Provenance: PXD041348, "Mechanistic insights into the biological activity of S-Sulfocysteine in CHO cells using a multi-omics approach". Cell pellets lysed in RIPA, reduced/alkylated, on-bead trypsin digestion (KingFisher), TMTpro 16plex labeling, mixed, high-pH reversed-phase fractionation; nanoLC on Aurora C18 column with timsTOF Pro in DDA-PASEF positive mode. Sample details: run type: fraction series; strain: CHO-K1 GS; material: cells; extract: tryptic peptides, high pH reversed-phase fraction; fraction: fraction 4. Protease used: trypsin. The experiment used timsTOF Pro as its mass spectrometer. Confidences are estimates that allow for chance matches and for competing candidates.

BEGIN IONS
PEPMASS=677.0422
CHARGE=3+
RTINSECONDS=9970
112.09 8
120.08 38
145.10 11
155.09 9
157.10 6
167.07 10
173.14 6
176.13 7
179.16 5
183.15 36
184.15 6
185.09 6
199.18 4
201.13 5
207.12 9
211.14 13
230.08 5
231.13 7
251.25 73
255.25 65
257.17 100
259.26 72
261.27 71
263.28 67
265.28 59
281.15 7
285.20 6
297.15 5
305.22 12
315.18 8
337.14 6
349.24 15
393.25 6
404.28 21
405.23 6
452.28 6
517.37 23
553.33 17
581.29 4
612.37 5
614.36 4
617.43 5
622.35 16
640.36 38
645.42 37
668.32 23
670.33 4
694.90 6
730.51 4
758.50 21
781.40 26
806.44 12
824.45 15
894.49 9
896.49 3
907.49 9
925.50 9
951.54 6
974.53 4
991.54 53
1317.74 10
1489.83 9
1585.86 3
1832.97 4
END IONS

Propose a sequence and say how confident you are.
(+304.21)-FTSPSTLPLISFMQR
Posterior probability: 0.99

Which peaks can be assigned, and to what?
112.09 (Imm-R-NH3) | 120.08 (Imm-F) | 305.22 (intact tag) | 452.28 (b1) | 553.33 (b2) | 581.29 (y4) | 612.37 (a3) | 622.35 (b3-H2O) | 640.36 (b3) | 668.32 (y5) | 781.40 (y6) | 806.44 (b5-H2O) | 824.45 (b5) | 894.49 (y7) | 907.49 (b6-H2O) | 925.50 (b6) | 974.53 (y8-NH3) | 991.54 (y8)

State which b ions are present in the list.
b1, b2, b3, b5 and b6.